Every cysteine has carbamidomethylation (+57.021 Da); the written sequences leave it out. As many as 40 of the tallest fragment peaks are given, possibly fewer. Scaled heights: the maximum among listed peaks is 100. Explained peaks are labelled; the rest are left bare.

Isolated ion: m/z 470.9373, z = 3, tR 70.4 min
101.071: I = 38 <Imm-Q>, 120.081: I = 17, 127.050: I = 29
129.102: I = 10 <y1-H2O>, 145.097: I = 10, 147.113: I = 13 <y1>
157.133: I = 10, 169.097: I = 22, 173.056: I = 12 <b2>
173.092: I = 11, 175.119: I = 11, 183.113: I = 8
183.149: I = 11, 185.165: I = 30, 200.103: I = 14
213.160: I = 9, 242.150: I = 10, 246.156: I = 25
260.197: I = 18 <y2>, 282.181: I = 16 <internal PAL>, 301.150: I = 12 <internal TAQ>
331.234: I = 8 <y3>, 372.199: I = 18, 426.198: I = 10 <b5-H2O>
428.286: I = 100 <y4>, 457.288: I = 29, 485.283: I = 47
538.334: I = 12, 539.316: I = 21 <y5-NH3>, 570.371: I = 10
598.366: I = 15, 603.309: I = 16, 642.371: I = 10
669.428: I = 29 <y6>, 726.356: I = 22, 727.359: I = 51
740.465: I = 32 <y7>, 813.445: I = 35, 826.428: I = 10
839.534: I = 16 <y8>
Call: GDVTAQVALQPALK
Conf.: 99%
Elemental formula: C62H107N17O20
Mass error: +1.6 ppm
Intensity explained: 40%
Precursor neutral mass: 1409.790 Da

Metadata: The origin of the sample is Dicentrarchus labrax. Recorded for this sample: material: liver; time: 85 days of feeding. Cleaved with trypsin. Which instrument? Q Exactive.